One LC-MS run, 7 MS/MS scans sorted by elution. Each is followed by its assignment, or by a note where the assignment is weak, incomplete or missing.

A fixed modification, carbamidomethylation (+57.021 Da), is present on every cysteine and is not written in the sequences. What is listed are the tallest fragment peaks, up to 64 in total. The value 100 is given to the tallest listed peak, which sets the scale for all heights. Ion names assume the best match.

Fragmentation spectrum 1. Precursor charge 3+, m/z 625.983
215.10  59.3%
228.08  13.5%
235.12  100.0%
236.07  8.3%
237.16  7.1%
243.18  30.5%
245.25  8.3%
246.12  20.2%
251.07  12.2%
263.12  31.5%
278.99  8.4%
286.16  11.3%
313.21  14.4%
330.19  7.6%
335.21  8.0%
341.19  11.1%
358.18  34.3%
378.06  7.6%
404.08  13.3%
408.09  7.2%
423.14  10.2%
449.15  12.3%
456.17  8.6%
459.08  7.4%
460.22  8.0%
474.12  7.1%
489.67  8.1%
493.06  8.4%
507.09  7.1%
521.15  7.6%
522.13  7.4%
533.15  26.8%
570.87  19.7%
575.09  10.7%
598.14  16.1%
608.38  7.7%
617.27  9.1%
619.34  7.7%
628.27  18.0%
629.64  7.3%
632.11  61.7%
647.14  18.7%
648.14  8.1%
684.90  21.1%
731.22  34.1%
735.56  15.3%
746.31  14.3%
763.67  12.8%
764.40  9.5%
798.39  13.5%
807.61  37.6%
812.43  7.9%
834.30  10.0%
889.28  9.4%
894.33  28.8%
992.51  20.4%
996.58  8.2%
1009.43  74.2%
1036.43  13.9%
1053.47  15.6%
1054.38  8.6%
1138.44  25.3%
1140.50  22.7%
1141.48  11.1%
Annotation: y(3) at 335.21 | y(4) at 449.15 | y(5) at 647.14 | y(6) at 746.31 | y(8) at 996.58 | y(9) at 1053.47 | y(10) at 1140.50 | y(10)^2+ at 570.87 | y(11)^2+ at 628.27 | y(12)^2+ at 684.90 | y(13)^2+ at 735.56 | y(14)^2+ at 763.67 | y(15)^2+ at 807.61 | y(16)^2+ at 889.28 | b(2) at 263.12 | y(11)-18^2+ at 619.34 | a(2) at 235.12 | y(5) iso1 at 648.14 | y(9) iso1 at 1054.38 | y(10) iso1 at 1141.48
Rank 1: VYSGTLDSGSYVK[+70.0419]NSTK, 45%

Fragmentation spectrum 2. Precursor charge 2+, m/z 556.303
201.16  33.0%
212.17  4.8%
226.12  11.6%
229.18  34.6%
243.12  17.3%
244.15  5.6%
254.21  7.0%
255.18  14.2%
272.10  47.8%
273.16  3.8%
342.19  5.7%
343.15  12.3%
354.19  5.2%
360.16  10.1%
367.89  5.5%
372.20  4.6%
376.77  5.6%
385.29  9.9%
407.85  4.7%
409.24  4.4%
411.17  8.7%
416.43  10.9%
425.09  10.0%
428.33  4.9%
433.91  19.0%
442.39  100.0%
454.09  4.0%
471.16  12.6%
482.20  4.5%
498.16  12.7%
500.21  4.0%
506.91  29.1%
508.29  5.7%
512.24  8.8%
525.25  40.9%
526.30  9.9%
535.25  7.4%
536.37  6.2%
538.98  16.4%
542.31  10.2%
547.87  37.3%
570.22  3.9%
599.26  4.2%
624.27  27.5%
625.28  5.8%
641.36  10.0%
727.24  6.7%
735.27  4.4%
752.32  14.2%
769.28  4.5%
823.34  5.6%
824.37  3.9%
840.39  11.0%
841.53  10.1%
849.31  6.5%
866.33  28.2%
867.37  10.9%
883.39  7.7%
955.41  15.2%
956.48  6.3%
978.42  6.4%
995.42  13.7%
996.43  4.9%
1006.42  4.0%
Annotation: y(2) at 272.10 | y(3) at 428.33 | y(4) at 542.31 | y(5) at 641.36 | y(6)^2+ at 385.29 | y(7) at 883.39 | y(7)^2+ at 442.39 | y(8)^2+ at 506.91 | b(2) at 229.18 | b(3) at 343.15 | b(4) at 471.16 | b(5) at 570.22 | b(7) at 840.39 | y(2)-18 at 254.21 | y(2)-17 at 255.18 | y(3)-17 at 411.17 | y(4)-17 at 525.25 | y(5)-17 at 624.27 | y(6)-17 at 752.32 | y(8)-17 at 995.42 | b(4)-17 at 454.09 | b(7)-17 at 823.34 | a(2) at 201.16 | y(4)-17 iso1 at 526.30 | y(5)-17 iso1 at 625.28 | y(8)-17 iso1 at 996.43
Rank 1: VENQVNRPR, 99%
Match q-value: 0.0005
Protein's organism: Bacillus subtilis
Peptide ends: one end was not made by the enzyme

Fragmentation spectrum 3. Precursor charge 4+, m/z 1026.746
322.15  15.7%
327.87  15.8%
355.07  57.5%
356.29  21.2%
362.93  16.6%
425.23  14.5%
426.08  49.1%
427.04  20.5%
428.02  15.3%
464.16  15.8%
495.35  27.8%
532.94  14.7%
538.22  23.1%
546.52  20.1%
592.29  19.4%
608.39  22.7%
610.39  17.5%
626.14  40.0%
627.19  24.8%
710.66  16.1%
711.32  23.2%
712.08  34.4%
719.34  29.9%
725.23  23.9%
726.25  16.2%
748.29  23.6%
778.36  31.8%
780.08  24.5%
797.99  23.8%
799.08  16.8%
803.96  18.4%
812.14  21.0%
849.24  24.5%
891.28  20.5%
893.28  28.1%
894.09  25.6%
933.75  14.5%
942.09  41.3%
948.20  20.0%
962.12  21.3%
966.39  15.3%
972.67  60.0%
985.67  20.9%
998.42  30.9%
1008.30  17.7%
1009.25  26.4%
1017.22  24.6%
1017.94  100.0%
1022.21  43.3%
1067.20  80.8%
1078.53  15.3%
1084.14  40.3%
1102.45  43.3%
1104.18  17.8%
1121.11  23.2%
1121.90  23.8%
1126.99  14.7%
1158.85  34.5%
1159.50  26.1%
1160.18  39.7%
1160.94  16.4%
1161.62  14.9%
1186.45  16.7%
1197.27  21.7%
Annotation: y(6) at 778.36 | y(8) at 1008.30 | y(17)^2+ at 998.42 | y(19)^2+ at 1102.45 | y(20)^2+ at 1158.85 | y(29)^3+ at 1159.50 | b(3) at 355.07 | b(4) at 426.08 | b(6) at 626.14 | b(7) at 725.23 | b(17)^2+ at 985.67 | b(15)^2+ or y(7) at 893.28
Rank 1: CGHASIVQTHTDEWYLAHLTGRPIHPDDDSIFQQR isolated at M+3, 75%; CGHASIVQTHTDEWYLAHLTGRPIHPDDDSIFQ[+0.9840]QR isolated at M+2, 10%; CGHASIVQTHTDEWYLAHLTGRPIHPDDDSIFQQ[+0.9840]R isolated at M+2, 10%
Protein's organism: Bacillus subtilis

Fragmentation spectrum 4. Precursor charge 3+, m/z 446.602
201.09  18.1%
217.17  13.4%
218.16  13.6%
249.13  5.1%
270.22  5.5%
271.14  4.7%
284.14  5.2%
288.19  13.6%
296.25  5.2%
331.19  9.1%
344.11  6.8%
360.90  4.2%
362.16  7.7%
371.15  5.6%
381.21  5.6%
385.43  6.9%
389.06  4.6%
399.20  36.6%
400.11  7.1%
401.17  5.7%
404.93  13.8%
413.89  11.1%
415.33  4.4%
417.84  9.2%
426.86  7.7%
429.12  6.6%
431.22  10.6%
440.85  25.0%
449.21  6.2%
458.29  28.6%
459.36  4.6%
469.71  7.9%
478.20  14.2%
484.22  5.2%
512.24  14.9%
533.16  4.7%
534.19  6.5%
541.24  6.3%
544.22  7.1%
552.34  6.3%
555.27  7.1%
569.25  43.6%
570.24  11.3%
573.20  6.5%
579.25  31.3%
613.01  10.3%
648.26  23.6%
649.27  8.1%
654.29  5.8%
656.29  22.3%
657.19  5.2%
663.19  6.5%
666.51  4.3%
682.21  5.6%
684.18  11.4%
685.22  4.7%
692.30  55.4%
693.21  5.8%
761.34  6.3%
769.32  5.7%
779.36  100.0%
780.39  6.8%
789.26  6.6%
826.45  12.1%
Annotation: y(2) at 288.19 | y(3)^2+ at 201.09 | y(4) at 458.29 | y(6) at 656.29 | y(8) at 826.45 | y(8)^2+ at 413.89 | b(3) at 399.20 | b(4) at 512.24 | b(5) at 569.25 | y(5)-18 at 555.27 | y(8)-18^2+ at 404.93 | b(3)-18 at 381.21 | b(3) iso1 at 400.11 | y(4) iso1 at 459.36 | b(5) iso1 at 570.24 | y(6) iso1 at 657.19
Rank 1: RLELGIT[-18.0106]DGLIR, 70%; RLELGITD[-18.0106]GLIR, 20%
Protein's organism: Bacillus subtilis

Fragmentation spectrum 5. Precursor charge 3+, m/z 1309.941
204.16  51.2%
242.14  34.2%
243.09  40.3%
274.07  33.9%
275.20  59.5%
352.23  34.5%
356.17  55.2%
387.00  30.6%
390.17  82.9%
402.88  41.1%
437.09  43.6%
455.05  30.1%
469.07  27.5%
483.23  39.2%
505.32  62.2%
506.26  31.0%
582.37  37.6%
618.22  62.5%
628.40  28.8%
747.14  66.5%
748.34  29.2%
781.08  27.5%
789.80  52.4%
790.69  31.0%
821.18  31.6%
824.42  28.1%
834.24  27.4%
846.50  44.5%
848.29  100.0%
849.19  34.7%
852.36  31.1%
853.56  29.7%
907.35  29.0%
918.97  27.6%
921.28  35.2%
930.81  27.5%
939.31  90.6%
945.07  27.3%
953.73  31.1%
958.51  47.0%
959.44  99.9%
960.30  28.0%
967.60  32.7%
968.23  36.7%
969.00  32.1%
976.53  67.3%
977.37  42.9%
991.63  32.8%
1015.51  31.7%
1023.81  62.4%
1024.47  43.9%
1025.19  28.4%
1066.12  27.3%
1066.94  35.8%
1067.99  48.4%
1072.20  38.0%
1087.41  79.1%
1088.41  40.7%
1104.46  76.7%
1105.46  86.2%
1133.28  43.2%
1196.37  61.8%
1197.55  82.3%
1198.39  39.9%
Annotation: y(2) at 204.16 | y(3) at 275.20 | y(4) at 390.17 | y(5) at 505.32 | y(6) at 618.22 | y(7) at 747.14 | y(8) at 848.29 | y(9) at 976.53 | y(10) at 1104.46 | y(18)^2+ at 1025.19 | b(3) at 352.23 | b(10) at 1196.37 | b(14)^2+ at 789.80 | b(15)^2+ at 846.50 | b(17)^2+ at 939.31 | b(18)^2+ at 967.60 | b(19)^2+ at 1023.81 | y(8) iso1 at 849.19 | y(9) iso1 at 977.37
Rank 1: MYGLSCHAM[+15.9949]EPNNGINAGILLCEFLQQTELDDAGK isolated at M+2, 80%; MYGLSCHAM[+15.9949]EPNN[+0.9840]GINAGILLCEFLQQTELDDAGK isolated at M+1, 5%
Protein's organism: Bacillus subtilis

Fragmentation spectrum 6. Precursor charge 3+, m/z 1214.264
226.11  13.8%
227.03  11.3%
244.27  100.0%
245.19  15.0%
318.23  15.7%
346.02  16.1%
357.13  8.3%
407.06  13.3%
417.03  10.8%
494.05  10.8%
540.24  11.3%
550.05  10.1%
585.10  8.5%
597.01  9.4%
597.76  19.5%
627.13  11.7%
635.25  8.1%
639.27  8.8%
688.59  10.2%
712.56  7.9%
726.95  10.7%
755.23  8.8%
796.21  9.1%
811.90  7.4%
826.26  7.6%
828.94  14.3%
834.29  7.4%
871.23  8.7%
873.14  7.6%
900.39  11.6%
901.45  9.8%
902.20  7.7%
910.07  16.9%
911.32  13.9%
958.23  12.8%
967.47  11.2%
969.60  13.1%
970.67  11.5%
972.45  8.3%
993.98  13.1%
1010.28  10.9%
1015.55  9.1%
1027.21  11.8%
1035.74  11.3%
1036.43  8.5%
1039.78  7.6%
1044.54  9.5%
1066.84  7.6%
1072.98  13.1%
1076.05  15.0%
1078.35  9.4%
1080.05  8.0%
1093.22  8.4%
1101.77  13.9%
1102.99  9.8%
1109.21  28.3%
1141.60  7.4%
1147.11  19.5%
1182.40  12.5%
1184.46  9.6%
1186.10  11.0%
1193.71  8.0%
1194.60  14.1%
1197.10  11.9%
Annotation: y(2) at 244.27 | y(3) at 407.06 | y(4) at 494.05 | y(10) at 1193.71 | y(14)^2+ at 811.90 | y(21)^2+ at 1186.10 | y(22)^3+ at 834.29 | b(3) at 318.23 | b(4) at 417.03 | b(11)^2+ at 635.25 | b(16)^2+ at 910.07 | y(2)-18 at 226.11 | b(18)^2+ or b(9)-17 at 1010.28 | y(19)^2+ or y(9) at 1078.35
Rank 1: AMDVCANHKIEESVAYLSSIIDDVRESISYPK isolated at M+1, 75%; AMDVCAN[+0.9840]HKIEESVAYLSSIIDDVRESISYPK, 15%
Protein's organism: Bacillus subtilis

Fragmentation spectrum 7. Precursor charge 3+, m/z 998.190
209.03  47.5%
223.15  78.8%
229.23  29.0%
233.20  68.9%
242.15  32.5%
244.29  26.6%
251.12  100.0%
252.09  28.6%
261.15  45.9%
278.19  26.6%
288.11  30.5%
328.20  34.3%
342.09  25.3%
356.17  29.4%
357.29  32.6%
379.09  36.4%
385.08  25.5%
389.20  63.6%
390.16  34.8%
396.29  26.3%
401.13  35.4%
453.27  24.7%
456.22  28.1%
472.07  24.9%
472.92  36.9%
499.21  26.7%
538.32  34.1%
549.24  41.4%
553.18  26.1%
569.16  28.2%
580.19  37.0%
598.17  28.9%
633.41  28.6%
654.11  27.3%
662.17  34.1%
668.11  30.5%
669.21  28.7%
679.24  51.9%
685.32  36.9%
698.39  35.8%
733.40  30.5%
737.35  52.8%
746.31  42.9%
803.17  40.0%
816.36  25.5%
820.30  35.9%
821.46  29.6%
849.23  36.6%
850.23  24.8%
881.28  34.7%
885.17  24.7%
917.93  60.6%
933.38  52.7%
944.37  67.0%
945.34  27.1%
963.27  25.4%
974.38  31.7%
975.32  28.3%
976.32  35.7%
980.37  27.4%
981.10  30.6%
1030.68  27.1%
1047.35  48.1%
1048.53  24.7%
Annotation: y(2) at 278.19 | y(3) at 379.09 | y(5) at 549.24 | y(6) at 662.17 | y(7) at 733.40 | y(8) at 820.30 | y(9) at 933.38 | y(18)^2+ at 976.32 | b(2) at 251.12 | b(4)^2+ at 233.20 | b(5) at 580.19 | b(6) at 679.24 | b(7) at 816.36 | b(8) at 944.37 | b(8)^2+ at 472.92 | b(13)^2+ at 746.31 | b(14)^2+ at 803.17 | b(16)^2+ at 917.93 | b(17)^2+ at 974.38 | b(18)^2+ at 1030.68 | b(8) iso1 at 945.34
Rank 1: HLLTDVHQPYGTEINDILLSALGLTMK, 90%
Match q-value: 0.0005
Protein's organism: Bacillus subtilis

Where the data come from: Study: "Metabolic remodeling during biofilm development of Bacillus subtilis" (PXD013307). The biological source of the sample is Bacillus subtilis subsp. subtilis NCIB 3610 = ATCC 6051 = DSM 10. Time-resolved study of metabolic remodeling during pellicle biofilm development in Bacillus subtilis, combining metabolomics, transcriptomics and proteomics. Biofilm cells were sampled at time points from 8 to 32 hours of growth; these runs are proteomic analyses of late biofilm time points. Conditions of this sample: strain: NCIB 3610; material: pellicle biofilm cells; time: 32 h. Proteins were digested with trypsin. Fragmentation used: HCD. MS2 resolution: low (0.5 m/z tolerance).